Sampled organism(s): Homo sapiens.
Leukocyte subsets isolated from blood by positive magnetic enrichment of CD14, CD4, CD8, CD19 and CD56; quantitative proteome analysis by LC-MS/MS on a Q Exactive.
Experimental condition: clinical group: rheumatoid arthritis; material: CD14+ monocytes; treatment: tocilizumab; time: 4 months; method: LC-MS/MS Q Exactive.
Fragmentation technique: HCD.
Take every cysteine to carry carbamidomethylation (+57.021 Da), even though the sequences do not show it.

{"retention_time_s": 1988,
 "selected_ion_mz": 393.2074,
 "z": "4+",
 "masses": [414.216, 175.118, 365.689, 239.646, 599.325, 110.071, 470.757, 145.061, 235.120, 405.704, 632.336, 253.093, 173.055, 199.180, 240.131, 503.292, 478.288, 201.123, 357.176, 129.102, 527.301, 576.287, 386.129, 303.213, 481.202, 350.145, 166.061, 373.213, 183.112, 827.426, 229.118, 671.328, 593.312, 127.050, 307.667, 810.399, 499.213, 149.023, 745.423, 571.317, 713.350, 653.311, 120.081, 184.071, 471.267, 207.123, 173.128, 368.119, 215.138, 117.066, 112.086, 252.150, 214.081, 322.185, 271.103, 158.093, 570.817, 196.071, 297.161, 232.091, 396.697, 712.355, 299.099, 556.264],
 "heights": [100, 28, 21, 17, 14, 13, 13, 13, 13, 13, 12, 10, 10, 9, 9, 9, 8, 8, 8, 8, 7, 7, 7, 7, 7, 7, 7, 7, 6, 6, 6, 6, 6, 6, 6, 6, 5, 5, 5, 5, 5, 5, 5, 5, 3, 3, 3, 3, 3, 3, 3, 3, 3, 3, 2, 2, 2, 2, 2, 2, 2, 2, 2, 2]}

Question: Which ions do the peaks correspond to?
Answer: 175.118 y1 +R, 478.288 y3 +FR, 239.646 y3++, 593.312 y4 +D, 297.161 y4++, 365.689 y5++ +H, 827.426 y6 +P, 414.216 y6++, 470.757 y7++ +I, 527.301 y8++ +I, 570.817 y9++ +S, 599.325 y10++ +G, 229.118 b2 +ID, 158.093 y1-NH3, 576.287 y4-NH3, 712.355 y5-H2O, 713.350 y5-NH3, 357.176 y5-NH3++, 810.399 y6-NH3, 405.704 y6-NH3++, 499.213 b6-H2O, 201.123 a2, 117.066 GS-CO internal, 127.050 GS-H2O internal, 145.061 GS internal, 173.055 DG internal, 207.123 PH-CO internal, 214.081 SGS-H2O internal, 232.091 SGS internal, 235.120 PH internal, 253.093 HD internal, 350.145 PHD internal, 556.264 HDFR internal, 653.311 PHDFR internal, 110.071 imm H, 112.086 imm R-NH3, 120.081 imm F

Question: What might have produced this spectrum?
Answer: IDGSGSIIPHDFRR
Assignment confidence: near certain

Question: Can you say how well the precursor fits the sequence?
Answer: A theoretical m/z of 393.2088 puts the error at -3.5 ppm.